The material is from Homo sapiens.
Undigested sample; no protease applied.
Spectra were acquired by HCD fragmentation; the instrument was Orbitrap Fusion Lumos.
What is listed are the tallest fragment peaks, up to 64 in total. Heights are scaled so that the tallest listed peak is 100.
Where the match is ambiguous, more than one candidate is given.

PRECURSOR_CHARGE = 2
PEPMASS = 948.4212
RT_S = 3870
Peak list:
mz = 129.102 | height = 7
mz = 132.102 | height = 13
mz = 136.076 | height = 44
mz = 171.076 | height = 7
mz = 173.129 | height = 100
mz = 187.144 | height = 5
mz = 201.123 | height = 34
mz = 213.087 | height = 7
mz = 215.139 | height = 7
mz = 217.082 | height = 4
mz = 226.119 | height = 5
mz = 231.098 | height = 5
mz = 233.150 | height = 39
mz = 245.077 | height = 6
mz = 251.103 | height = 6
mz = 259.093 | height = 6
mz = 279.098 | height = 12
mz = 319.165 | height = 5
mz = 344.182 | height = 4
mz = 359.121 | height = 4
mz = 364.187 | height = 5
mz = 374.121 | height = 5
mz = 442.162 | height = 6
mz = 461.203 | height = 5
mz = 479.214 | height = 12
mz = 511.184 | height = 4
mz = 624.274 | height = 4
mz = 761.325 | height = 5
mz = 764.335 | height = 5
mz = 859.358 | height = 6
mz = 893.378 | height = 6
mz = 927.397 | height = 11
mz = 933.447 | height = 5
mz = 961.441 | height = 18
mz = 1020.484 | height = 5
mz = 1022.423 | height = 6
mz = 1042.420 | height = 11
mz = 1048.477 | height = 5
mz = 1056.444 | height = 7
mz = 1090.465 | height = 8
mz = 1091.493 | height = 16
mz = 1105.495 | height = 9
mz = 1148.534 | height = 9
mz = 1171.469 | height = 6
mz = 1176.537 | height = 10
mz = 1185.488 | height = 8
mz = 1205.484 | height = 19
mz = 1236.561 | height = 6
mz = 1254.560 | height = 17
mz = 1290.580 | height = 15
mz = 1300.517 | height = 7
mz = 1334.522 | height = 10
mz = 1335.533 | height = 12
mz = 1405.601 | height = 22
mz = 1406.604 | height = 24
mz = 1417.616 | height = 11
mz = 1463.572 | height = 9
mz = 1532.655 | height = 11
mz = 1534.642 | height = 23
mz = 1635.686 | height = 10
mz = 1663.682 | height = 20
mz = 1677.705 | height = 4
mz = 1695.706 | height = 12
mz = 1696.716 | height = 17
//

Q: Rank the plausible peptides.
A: SIYDYYRSGANDEETL (prob. 0.99)

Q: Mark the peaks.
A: y1 132.102; y2 233.150; y10 1091.493; y11 1254.560; y12 1417.616; y13 1532.655; y14 1695.706; b2 201.123; b3 364.187; b4 479.214; b7 961.441; b8 1048.477; b9 1105.495; b10 1176.537; b11 1290.580; b12 1405.601; b13 1534.642; b14 1663.682; y2-H2O 215.139; y3-H2O 344.182; y11-H2O 1236.561; y14-H2O 1677.705; b4-H2O 461.203; a2 173.129; a7 933.447; a8 1020.484; a10 1148.534; a14 1635.686; ET-H2O internal 213.087; DE-CO internal 217.082; ET internal 231.098; DE internal 245.077; YD-CO internal 251.103; EE internal 259.093; YD internal 279.098; NDE internal 359.121; DEE internal 374.121; YDY internal 442.162; imm Y 136.076; b12+i 1406.604; y14+i 1696.716

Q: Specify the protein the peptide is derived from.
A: 2-Hydroxyacid oxidase 1 (HAO1, Q9UJM8), residues 22 to 37.